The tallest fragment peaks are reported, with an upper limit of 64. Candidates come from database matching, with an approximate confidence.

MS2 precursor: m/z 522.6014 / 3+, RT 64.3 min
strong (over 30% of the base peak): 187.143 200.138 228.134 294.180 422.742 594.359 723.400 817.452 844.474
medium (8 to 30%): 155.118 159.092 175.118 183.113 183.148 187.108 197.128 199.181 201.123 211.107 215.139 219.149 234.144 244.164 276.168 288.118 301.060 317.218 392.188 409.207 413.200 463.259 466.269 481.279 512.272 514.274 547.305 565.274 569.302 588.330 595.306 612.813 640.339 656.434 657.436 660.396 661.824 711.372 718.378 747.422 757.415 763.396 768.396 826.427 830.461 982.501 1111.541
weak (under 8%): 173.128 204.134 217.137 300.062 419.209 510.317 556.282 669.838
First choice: NLNLEDVQAHDLGK
Reliability: 99%
Modified residues: none
Chemical formula: C66H108N20O24
Matched intensity: 25%
Cleavages seen: 9 of 13
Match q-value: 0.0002
Cleavage: one end was not made by the enzyme
Marked peaks:
y2-NH3 187.108
a2 200.138
y2 204.134
b2-NH3 211.107
b2 228.134
y3 317.218
y5 569.302
y11++ 612.813
y6 640.339
y12++ 669.838
y7 768.396
y9 982.501
y10 1111.541

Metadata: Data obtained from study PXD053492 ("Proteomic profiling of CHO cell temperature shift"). Species: Cricetulus griseus. Recorded for this sample: strain: CHO-K1 (monoclonal antibody producing); material: cells; medium: SFM-II; treatment: temperature shift to 31 °C. The proteins were cleaved with trypsin. Which instrument and fragmentation? Orbitrap Eclipse and HCD.